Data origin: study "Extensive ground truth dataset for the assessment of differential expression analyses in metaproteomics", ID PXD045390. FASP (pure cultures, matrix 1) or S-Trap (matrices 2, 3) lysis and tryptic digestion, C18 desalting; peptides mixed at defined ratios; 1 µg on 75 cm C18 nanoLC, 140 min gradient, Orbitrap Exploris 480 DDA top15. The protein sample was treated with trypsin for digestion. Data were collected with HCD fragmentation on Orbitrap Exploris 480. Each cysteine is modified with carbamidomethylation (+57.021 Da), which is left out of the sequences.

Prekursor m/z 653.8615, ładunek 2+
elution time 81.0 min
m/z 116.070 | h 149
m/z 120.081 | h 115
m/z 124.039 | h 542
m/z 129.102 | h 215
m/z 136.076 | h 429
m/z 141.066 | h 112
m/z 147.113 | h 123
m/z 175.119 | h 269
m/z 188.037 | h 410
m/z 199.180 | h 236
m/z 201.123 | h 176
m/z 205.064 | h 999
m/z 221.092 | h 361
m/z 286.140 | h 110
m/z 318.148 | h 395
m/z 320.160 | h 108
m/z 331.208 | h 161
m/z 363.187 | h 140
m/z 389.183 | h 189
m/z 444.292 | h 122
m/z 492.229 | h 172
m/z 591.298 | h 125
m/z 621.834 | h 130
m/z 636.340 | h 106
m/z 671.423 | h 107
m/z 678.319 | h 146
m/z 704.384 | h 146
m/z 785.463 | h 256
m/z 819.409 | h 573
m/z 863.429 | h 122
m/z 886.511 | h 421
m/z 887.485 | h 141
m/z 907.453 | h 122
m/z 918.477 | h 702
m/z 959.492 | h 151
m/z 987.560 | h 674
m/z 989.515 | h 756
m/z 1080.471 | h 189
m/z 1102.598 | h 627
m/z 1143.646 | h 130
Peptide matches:
1. YGVTTNNLLGVR: 99%
Modified residues: none
Calculated mass: 1305.7041 Da
Error: +3.3 ppm
Intensity explained: 30%
Peak identities: 136.076 (immonium Y), 175.119 (y1), 221.092 (b2), 320.160 (b3), 331.208 (y3), 444.292 (y4), 671.423 (y6), 785.463 (y7), 863.429 (b8), 886.511 (y8), 959.492 (b9-NH3), 987.560 (y9), 1143.646 (y11)
Probably co-isolated: GM(+15.99)LAVDLVESEK (2+, m/z 653.83): 147.113 (y1), 205.064 (b2), 318.148 (b3), 363.187 (y3), 389.183 (b4), 492.229 (y4), 591.298 (y5), 704.384 (y6), 819.409 (y7), 918.477 (y8), 989.515 (y9), 1102.598 (y10)